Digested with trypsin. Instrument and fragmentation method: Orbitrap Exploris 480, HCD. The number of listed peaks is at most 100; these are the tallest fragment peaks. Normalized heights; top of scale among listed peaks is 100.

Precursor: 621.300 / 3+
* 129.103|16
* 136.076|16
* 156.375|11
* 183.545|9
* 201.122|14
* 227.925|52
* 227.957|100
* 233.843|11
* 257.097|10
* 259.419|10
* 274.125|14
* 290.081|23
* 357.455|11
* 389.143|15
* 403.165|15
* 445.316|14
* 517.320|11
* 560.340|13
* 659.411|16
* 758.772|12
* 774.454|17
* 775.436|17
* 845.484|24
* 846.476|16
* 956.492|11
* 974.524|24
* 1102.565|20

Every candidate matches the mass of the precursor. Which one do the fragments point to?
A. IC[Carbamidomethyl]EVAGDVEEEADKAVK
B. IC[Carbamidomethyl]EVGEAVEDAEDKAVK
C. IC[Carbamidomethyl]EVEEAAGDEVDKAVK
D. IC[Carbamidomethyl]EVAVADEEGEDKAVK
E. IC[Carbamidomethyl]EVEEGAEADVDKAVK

E, which is IC[Carbamidomethyl]EVEEGAEADVDKAVK.

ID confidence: 0.99
Matched peaks:
y1-H2O: 129.103
b2: 274.125
b3: 403.165
y4: 445.316
y5: 560.340
y6: 659.411
y7: 774.454
y8: 845.484
y9-H2O: 956.492
y9: 974.524
y11: 1102.565